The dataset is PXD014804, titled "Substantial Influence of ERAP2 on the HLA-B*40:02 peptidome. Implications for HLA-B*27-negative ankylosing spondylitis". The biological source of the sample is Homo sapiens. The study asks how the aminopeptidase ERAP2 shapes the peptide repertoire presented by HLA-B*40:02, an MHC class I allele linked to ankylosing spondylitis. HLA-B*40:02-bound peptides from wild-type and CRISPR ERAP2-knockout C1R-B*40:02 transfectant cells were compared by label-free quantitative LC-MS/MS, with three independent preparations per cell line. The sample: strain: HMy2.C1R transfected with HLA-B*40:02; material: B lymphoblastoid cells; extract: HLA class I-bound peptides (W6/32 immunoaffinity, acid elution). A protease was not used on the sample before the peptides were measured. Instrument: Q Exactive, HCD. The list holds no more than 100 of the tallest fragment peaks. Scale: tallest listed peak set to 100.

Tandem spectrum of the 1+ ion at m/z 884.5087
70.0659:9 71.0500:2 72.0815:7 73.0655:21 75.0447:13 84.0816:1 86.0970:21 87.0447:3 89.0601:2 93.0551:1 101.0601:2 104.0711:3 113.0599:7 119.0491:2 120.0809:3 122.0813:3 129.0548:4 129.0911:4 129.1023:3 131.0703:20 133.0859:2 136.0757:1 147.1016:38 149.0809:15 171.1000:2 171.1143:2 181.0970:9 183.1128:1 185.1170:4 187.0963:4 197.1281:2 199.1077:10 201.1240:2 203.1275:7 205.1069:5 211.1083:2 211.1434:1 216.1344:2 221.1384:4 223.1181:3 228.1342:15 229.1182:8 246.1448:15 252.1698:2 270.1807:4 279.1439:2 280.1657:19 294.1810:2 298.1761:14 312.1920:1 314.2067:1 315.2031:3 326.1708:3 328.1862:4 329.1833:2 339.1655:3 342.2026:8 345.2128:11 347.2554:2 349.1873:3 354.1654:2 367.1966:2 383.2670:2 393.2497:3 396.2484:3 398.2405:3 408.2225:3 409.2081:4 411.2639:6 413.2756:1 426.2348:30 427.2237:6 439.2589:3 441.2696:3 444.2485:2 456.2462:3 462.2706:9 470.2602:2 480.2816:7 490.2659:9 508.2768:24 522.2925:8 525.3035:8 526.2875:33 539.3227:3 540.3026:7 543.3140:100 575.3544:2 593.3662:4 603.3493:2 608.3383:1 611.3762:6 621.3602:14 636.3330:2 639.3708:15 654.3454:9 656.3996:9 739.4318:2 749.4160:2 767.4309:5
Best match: LDIPTVQV, 99%
Calculated monoisotopic mass: 883.5015 Da
Cleavages seen: 6 of 7
Organism: Homo sapiens
Interpreted peaks:
ion	m/z
y5	543.3140
y5-NH3	526.2875
PTVQ internal	426.2348
Imm-L/I	86.0970
PTV-H2O internal	280.1657
y2-H2O	228.1342
y2	246.1448
b6	639.3708
PTV internal	298.1761
b6-H2O	621.3602
y3	345.2128
Imm-P	70.0659
y6	656.3996
y5-H2O	525.3035
b5-H2O	522.2925
b3	342.2026
b2	229.1182
Imm-V	72.0815
b5	540.3026
a6	611.3762
b7	767.4309
DIP internal	326.1708
b4	439.2589
IPT-H2O internal	294.1810
a2	201.1240
TVQ internal	329.1833
b7-H2O	749.4160
a7	739.4318
a3	314.2067
IPT internal	312.1920